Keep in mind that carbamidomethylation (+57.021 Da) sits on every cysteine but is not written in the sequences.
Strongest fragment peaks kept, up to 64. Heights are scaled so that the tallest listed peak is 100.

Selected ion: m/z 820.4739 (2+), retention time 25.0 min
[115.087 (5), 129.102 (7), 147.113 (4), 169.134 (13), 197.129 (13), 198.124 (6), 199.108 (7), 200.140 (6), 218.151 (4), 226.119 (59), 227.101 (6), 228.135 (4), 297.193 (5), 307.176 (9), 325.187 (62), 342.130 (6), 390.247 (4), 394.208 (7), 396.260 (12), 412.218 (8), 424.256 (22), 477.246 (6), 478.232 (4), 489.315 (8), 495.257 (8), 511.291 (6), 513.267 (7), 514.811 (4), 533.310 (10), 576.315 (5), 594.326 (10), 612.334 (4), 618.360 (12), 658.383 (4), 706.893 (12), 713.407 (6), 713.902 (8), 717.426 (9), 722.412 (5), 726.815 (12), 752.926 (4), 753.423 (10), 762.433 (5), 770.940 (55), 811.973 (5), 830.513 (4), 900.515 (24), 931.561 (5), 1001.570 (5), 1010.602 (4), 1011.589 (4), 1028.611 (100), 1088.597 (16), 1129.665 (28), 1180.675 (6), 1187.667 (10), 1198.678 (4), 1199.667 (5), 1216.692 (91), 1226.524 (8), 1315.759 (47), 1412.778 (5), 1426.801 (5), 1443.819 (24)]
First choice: VPQVSTPTLVEVSRK
Assignment confidence: almost certain, 99%
Modified residues: none
Molecular formula: C72H126N20O23
Theoretical neutral mass: 1638.9305 Da
Mass error: +1.7 ppm
Cleavages seen: 13 of 14
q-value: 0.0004
Labelled peaks:
129.10,y_1-H2O
147.11,y_1
169.13,a_2
197.13,b_2
198.12,int PQ-CO
199.11,int TP
200.14,int QV-CO
226.12,int PQ
228.14,int QV
297.19,a_3
307.18,b_3-H2O
325.19,b_3
390.25,y_3
396.26,a_4
412.22,int PQVS
424.26,b_4
489.32,y_4
511.29,b_5
513.27,int PQVST
514.81,y_9²⁺
594.33,b_6-H2O
612.33,b_6
618.36,y_5
658.38,y_12²⁺
713.41,y_13-H2O²⁺
713.90,y_13-NH3²⁺
717.43,y_6
722.41,y_13²⁺
762.43,y_14-NH3²⁺
770.94,y_14²⁺
830.51,y_7
931.56,y_8
1010.60,y_9-H2O
1011.59,y_9-NH3
1028.61,y_9
1129.67,y_10
1198.68,y_11-H2O
1199.67,y_11-NH3
1216.69,y_11
1315.76,y_12
1426.80,y_13-NH3
1443.82,y_13

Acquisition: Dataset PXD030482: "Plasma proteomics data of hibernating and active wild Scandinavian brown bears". Sample species: Ursus arctos arctos. Experimental condition: material: blood plasma (EDTA); extract: 50K MWCO filter permeate. Proteolysis was carried out with trypsin. Instrument: Q Exactive HF (fragmentation by HCD).